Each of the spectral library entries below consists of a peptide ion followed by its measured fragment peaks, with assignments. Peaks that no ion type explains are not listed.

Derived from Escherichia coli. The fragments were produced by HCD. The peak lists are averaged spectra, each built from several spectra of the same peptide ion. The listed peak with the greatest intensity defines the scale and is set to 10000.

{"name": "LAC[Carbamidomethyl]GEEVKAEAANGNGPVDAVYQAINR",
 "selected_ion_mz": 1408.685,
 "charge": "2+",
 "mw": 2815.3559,
 "moz": [136.076, 155.082, 175.119, 289.162, 343.162, 402.246, 473.283, 601.344, 764.406, 863.476, 934.514, 1049.539, 1245.664, 1246.668, 1302.678, 1303.689, 1399.689, 1456.722],
 "rel": [997, 968, 3203, 5024, 1204, 2971, 5889, 4377, 10000, 3281, 4463, 5557, 1044, 1360, 793, 942, 856, 1201],
 "assignment": ["immonium Y", "int. GP", "y1", "y2", "int. AEAA", "y3", "y4", "y5", "y6", "y7", "y8", "y9", "y11", "y11 13C", "y12", "y12 13C", "precursor-H2O++", "y14-NH3"]}
Estimated probability: 0.99